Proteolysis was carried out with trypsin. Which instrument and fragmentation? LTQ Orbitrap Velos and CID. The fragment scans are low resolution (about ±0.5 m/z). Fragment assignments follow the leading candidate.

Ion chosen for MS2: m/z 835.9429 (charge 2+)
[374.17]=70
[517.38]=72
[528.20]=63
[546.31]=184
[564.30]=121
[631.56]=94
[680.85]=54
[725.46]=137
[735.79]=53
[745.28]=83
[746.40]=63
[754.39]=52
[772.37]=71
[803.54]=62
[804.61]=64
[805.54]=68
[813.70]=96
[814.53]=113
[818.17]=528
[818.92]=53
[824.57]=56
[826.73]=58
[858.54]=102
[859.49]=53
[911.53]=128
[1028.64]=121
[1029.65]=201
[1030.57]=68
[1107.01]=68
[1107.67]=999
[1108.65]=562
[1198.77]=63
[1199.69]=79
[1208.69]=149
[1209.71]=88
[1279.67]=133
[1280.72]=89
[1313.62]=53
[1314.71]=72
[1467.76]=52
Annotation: b3-H2O at 374.17, b5-H2O at 546.31, b5 at 564.30, y12-H2O(2+) at 631.56, y6 at 725.46, y7 at 824.57, y8 at 911.53, y10 at 1107.67, y10 isotope at 1108.65, y11 at 1208.69, y11 isotope at 1209.71, y12 at 1279.67, y12 isotope at 1280.72, b13 at 1467.76
Putative peptide: EYVATPVSVFFNIGK
Probability: 0.99
Could also be: n/a
Modified residues: none | Elemental formula: C80H119N17O22 | Theoretical neutral mass: 1669.8716 Da | Precursor error: -0.2 ppm | Intensity explained: 54% | Bond coverage: 7 of 14 | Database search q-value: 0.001 | Observed mass: 1669.871 Da